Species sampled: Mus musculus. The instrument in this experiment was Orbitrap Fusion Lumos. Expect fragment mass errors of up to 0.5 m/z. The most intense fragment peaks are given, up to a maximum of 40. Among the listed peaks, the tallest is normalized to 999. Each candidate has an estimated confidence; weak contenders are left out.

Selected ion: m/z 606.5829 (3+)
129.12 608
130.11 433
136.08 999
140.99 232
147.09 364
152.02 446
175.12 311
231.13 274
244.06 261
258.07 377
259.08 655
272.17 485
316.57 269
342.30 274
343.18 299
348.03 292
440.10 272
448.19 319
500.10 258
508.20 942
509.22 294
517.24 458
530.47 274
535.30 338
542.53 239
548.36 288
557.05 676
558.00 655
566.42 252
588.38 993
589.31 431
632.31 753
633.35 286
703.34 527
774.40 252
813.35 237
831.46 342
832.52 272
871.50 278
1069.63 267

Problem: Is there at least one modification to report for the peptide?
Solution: Yes. Mods: phosphorylation on S13.

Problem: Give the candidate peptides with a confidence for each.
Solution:
#1 EEGPTHPTPAADS(+79.97)GSER [90%]

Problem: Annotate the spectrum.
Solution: 175.12 [y1], 231.13 [a2], 259.08 [b2], 448.19 [y4], 517.24 [y5-H3PO4], 535.30 [y11-H3PO4++ or y10++], 632.31 [y6-H3PO4], 633.35 [y6-H3PO4 isotope], 703.34 [y13++ or y7-H3PO4], 774.40 [y8-H3PO4], 813.35 [b16-H2O++], 871.50 [y9-H3PO4], 1069.63 [y11-H3PO4]

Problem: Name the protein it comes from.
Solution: PDCD10 and GCKIII kinases-associated protein 1 (Pgcka1, Q99K99), residues 256 to 272.

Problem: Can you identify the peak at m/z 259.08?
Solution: m/z 259.08 is identified as b2, representing the first 2 residues (EE), charge 1+.

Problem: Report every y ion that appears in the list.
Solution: y1 and y4.